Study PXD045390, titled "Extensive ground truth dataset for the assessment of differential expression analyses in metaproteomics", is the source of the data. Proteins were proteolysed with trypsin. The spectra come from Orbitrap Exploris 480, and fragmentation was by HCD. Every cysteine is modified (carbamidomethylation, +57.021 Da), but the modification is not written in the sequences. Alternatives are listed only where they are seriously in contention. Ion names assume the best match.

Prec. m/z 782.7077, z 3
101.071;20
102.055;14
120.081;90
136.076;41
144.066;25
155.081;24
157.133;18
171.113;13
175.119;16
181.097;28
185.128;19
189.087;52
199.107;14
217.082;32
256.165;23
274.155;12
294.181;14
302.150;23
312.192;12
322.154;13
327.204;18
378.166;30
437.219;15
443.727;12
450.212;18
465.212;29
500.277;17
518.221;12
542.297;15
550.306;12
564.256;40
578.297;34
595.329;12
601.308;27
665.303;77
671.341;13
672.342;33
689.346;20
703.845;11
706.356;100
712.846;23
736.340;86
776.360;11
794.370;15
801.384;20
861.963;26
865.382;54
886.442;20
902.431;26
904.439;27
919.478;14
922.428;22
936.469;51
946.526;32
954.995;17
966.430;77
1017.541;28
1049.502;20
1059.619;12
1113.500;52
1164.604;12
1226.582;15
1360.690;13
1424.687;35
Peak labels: 101.071 is immonium Q; 102.055 is immonium E; 120.081 is immonium F; 136.076 is immonium Y; 155.081 is internal-PG; 171.113 is internal-TP-CO; 175.119 is y1; 181.097 is internal-TP-H2O; 189.087 is a2; 199.107 is internal-TP; 217.082 is b2; 294.181 is internal-PTL-H2O; 302.150 is internal-PGF; 312.192 is internal-PTL; 322.154 is y2; 378.166 is internal-FTE; 450.212 is y3; 465.212 is internal-PGFY; 518.221 is b5; 564.256 is y4; 578.297 is internal-PGFYL; 601.308 is y5-CH4SO; 665.303 is y5; 672.342 is y6-CH4SO; 689.346 is internal-PTLFTE; 703.845 is y12-H2O(2+); 706.356 is internal-PGFYLQ; 712.846 is y12(2+); 736.340 is y6; 776.360 is b7-H2O; 794.370 is b7; 801.384 is y7-CH4SO; 865.382 is y7; 902.431 is y8-CH4SO; 922.428 is b8; 966.430 is y8; 1049.502 is y9-CH4SO; 1113.500 is y9; 1226.582 is y10; 1360.690 is y12-CH4SO; 1424.687 is y12
First choice: DTPGFYLQPTLFTEATNQM[Oxidation]R (near certain)
Modifications: oxidation on M19
Formula: C104H156N26O34S
Monoisotopic mass: 2345.0998 Da
Backbone bonds with an ion: 14 of 19
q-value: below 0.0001